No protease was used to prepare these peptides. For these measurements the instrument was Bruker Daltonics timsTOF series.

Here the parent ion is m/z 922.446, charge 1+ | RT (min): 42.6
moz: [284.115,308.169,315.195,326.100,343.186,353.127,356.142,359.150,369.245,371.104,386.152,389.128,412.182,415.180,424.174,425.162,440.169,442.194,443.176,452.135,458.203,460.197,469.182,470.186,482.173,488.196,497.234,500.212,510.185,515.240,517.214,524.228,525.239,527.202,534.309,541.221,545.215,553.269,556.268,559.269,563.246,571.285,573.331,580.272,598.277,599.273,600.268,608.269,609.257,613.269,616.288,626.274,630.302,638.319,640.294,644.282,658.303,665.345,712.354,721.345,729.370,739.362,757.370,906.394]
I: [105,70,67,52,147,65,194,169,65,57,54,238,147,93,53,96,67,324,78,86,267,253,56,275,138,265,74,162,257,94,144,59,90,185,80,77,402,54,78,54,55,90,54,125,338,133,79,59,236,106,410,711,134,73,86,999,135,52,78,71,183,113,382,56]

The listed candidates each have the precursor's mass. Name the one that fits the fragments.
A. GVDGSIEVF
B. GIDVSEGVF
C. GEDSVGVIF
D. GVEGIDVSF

C, GEDSVGVIF.

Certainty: 0.99
Fragment matches: 644.282 (b7), 626.274 (b7-H2O), 616.288 (a7), 545.215 (b6), 757.370 (b8), 470.186 (b5-H2O), 488.196 (b5), 460.197 (a5), 389.128 (b4), 527.202 (b6-H2O), 729.370 (a8), 359.150 (internal-DSVG), 517.214 (a6), 739.362 (b8-H2O), 369.245 (internal-VGVI)